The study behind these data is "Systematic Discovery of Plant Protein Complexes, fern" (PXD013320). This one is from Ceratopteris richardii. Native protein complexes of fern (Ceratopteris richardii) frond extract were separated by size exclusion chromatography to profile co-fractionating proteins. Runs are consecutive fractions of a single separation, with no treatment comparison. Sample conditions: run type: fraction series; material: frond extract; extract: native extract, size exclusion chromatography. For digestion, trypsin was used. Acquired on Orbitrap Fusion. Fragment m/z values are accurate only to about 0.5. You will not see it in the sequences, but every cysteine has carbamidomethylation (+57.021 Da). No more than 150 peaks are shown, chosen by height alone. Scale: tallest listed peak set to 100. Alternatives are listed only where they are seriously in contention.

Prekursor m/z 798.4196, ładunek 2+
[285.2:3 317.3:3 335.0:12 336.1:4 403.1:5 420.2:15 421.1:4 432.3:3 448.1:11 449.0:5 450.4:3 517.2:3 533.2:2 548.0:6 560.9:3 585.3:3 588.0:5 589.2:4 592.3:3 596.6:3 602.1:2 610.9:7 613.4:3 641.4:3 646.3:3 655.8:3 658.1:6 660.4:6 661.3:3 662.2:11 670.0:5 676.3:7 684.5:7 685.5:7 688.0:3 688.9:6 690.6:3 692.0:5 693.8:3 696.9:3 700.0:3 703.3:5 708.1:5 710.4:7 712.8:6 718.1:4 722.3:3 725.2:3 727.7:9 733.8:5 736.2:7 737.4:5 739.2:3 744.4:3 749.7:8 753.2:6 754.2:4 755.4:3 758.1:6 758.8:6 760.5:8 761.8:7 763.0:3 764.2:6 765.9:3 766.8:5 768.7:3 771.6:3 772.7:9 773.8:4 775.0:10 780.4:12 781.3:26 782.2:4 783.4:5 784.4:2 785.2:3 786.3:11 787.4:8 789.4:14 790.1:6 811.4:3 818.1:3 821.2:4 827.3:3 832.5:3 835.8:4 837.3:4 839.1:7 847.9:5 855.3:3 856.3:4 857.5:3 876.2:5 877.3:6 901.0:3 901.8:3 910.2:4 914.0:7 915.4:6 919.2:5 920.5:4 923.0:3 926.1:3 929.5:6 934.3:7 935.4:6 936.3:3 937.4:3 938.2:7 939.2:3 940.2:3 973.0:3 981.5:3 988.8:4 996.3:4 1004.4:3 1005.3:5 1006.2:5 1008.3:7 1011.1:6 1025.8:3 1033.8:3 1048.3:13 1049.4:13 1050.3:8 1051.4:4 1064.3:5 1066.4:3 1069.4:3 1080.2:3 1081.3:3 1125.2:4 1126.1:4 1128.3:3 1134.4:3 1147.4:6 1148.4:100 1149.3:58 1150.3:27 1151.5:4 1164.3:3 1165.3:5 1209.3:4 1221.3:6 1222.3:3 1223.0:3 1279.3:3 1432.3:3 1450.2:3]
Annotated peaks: 335.0 (b3), 420.2 (a4), 448.1 (b4), 658.1 (b6), 662.2 (y6), 789.4 (prec-H2O++), 821.2 (b7), 934.3 (b8), 1147.4 (b10-NH3), 1148.4 (y10), 1149.3 (y10 isotope)
Assignment: YGNIPIYITEN[Deamidated]GIK [85%]
Elemental formula: C74H114N16O23
Calculated mass: 1594.8243 Da
Error: +0.2 ppm
Share of listed intensity explained: 27%
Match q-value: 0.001